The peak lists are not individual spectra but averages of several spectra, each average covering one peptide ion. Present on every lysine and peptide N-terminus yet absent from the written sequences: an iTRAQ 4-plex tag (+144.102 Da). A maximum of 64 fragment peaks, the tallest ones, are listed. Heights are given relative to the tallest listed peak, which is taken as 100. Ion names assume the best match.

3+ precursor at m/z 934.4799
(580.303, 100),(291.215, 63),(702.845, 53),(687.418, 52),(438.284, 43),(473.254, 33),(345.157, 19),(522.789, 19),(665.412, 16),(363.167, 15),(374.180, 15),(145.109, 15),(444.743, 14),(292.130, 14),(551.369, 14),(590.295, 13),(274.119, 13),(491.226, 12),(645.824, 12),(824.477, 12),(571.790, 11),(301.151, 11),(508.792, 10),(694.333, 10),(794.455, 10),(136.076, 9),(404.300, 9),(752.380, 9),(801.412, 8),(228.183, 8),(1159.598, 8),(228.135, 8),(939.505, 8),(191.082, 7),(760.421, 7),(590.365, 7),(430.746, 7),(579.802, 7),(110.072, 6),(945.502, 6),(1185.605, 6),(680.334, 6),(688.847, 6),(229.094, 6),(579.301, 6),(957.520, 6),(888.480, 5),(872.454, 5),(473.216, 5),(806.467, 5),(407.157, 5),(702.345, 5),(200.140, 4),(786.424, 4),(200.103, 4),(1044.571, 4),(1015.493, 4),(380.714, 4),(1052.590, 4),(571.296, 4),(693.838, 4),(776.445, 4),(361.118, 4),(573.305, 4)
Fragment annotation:
291.215 → y1 +K
438.284 → y2 +F
551.369 → y3 +L
665.412 → y4 +N
794.455 → y5 +E
957.520 → y6 +Y
1185.605 → y8 +NN
374.180 → b2 +ND
760.421 → b4 +KN
380.714 → b4++
888.480 → b5 +Q
444.743 → b5++
945.502 → b6 +G
473.254 → b6++
1044.571 → b7 +V
522.789 → b7++
1159.598 → b8 +D
580.303 → b8++
645.824 → b9++ +M
702.845 → b10++ +N
752.380 → b11++ +V
776.445 → y5-H2O
939.505 → y6-H2O
571.296 → b8-H2O++
571.790 → b8-NH3++
693.838 → b10-H2O++
694.333 → b10-NH3++
200.140 → int(LN-CO)
228.135 → int(LN)
229.094 → int(NN)
345.157 → int(MNV)
361.118 → int(DMN)
407.157 → int(NYE)
136.076 → immonium Y
145.109 → cleaved tag
Best match: NDKNQGVDMNVLNNYENLFK
Probability: 0.99
Modifications: only the fixed ones; Elemental formula: C113[13C]9H193N32[15N]3O38S; Calculated mass: 2800.4179 Da; Cleavages seen: 16 of 19

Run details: The biological material was derived from Plasmodium falciparum. Fragmentation method: HCD.